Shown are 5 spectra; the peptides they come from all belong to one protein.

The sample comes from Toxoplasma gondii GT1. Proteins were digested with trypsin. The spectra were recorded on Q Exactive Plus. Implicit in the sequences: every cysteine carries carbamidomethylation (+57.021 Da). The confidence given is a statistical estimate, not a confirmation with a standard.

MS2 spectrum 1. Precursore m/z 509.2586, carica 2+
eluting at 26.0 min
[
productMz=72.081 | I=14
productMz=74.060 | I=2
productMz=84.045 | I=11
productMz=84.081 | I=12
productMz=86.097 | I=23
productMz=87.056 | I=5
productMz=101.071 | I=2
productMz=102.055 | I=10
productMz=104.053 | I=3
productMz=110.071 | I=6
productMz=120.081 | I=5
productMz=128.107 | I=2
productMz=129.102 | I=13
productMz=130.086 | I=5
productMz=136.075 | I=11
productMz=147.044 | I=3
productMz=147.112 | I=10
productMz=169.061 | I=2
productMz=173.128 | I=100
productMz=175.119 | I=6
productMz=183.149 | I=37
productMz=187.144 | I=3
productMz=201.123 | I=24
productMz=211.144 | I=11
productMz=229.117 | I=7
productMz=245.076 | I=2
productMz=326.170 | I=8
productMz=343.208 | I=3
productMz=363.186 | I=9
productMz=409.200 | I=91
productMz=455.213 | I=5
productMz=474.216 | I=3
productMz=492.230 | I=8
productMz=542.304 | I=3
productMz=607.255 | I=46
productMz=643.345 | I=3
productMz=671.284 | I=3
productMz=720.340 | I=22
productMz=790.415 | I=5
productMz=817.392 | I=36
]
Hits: {"SLPIDESEK": "99%"}
Peak annotations: 84.045 is imm. E-18; 84.081 is imm. K-17; 86.097 is imm. L/I; 102.055 is imm. E; 129.102 is y1-18; 130.086 is y1-17; 147.112 is y1; 173.128 is a2; 183.149 is int LP-28; 201.123 is b2; 211.144 is int LP; 229.117 is int ID; 245.076 is int DE; 326.170 is int PID; 363.186 is y3; 409.200 is y7(2+); 455.213 is int PIDE; 474.216 is y4-18; 492.230 is y4; 607.255 is y5; 671.284 is int PIDESE; 720.340 is y6; 817.392 is y7

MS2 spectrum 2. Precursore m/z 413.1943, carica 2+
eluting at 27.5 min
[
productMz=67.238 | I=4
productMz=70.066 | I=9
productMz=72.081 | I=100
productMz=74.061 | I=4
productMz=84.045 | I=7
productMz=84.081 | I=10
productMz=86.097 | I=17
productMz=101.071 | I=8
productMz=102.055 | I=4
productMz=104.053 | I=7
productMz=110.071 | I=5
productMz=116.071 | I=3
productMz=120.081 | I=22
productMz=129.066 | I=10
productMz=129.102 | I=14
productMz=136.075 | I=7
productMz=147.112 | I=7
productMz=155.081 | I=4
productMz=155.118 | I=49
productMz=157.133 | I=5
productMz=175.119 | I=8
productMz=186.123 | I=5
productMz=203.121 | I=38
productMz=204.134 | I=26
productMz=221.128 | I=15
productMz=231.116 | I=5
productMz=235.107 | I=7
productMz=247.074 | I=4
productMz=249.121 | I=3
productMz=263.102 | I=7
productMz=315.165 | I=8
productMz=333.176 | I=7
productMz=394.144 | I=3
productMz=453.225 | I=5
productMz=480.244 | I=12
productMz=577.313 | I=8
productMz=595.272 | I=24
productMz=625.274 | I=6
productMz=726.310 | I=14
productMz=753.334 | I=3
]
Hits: {"VMDFEGK": "99%"}
Peak annotations: 72.081 is imm. V; 84.045 is imm. E-18; 84.081 is imm. K-17; 102.055 is imm. E; 104.053 is imm. M; 120.081 is imm. F; 129.102 is y1-18; 147.112 is y1; 186.123 is y2-18; 203.121 is a2; 204.134 is y2; 231.116 is b2; 235.107 is int DF-28; 247.074 is int MD; 263.102 is int DF; 315.165 is y3-18; 333.176 is y3; 394.144 is int MDF; 480.244 is y4; 595.272 is y5; 726.310 is y6

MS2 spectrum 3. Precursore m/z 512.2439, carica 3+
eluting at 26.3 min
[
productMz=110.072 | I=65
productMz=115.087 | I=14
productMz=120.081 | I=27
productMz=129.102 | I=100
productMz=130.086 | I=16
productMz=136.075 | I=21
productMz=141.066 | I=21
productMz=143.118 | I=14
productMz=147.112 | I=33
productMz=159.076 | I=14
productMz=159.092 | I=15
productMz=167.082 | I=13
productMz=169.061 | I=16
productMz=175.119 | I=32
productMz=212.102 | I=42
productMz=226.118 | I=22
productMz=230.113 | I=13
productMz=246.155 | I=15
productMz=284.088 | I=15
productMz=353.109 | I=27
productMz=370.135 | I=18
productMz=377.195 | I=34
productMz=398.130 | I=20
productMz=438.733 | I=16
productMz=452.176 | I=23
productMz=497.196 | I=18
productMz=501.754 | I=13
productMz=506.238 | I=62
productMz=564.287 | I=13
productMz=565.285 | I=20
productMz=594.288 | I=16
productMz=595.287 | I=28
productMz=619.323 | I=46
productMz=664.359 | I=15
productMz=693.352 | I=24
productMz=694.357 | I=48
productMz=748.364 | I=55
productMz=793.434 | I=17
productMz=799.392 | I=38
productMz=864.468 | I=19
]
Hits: {"EGDNVGSKEIEMAR": "99%"}
Peak annotations: 159.076 is a2; 169.061 is b2-18; 175.119 is y1; 246.155 is y2; 284.088 is b3-18; 377.195 is y3; 398.130 is b4-18; 438.733 is y7(2+); 497.196 is b5-18; 501.754 is y9-18(2+); 506.238 is y4; 619.323 is y5; 748.364 is y6

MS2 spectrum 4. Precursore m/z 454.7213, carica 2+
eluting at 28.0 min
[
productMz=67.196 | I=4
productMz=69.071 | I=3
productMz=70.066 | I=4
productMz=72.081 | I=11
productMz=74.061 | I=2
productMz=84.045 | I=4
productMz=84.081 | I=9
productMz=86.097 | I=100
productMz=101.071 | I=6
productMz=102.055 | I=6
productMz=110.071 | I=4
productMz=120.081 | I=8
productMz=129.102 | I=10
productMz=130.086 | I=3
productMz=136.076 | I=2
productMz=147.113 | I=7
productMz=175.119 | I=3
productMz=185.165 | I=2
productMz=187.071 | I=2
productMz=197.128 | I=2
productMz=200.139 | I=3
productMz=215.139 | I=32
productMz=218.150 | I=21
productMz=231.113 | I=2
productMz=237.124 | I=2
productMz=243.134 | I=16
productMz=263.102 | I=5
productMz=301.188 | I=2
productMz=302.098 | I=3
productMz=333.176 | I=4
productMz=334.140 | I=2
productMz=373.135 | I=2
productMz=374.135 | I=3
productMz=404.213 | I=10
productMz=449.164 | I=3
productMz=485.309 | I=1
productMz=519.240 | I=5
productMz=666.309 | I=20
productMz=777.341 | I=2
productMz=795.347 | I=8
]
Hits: {"IEFDADAK": "99%"}
Peak annotations: 84.045 is imm. E-18; 84.081 is imm. K-17; 86.097 is imm. L/I; 102.055 is imm. E; 120.081 is imm. F; 129.102 is y1-18; 130.086 is y1-17; 147.113 is y1; 187.071 is int DA; 200.139 is y2-18; 215.139 is a2; 218.150 is y2; 243.134 is b2; 263.102 is int FD; 302.098 is int DAD; 333.176 is y3; 334.140 is int FDA; 373.135 is int DADA; 404.213 is y4; 449.164 is int FDAD; 519.240 is y5; 666.309 is y6; 777.341 is y7-18; 795.347 is y7

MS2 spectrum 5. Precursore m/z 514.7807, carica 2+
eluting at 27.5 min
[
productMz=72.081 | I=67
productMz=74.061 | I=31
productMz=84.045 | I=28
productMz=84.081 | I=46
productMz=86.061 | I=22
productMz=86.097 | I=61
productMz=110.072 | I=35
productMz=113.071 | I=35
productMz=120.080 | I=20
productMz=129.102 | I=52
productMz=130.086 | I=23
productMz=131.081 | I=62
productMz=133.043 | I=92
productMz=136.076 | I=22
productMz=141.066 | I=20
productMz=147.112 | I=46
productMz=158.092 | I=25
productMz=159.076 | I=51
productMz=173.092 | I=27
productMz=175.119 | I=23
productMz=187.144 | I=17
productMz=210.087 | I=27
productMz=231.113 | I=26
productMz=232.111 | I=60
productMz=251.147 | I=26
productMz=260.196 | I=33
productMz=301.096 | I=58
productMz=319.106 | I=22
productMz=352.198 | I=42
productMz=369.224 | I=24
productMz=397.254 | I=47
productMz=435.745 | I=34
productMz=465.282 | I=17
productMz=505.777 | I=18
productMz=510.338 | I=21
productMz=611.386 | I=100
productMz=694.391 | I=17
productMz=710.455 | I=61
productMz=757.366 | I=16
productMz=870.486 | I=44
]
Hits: {"GTCVTLHLK": "99%"}
Peak annotations: 72.081 is imm. V; 74.061 is imm. T; 84.081 is imm. K-17; 86.097 is imm. L/I; 110.072 is imm. H; 129.102 is y1-18; 130.086 is y1-17; 131.081 is a2; 133.043 is imm. C(cam); 141.066 is b2-18; 147.112 is y1; 159.076 is b2; 251.147 is int LH; 260.196 is y2; 301.096 is b3-18; 319.106 is b3; 352.198 is int TLH; 397.254 is y3; 435.745 is y7(2+); 465.282 is int TLHL; 505.777 is precursor-18(2+); 510.338 is y4; 611.386 is y5; 710.455 is y6; 870.486 is y7

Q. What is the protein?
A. Putative heat shock protein 90 (TGGT1_244560, S7VTT7).

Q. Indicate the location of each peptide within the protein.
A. SLPIDESEK (60-68), IEFDADAK (148-155), GTCVTLHLK (252-260), VMDFEGK (634-640), EGDNVGSKEIEMAR (754-767).

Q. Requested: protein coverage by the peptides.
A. Sequence coverage: 47/853 residues, 6%.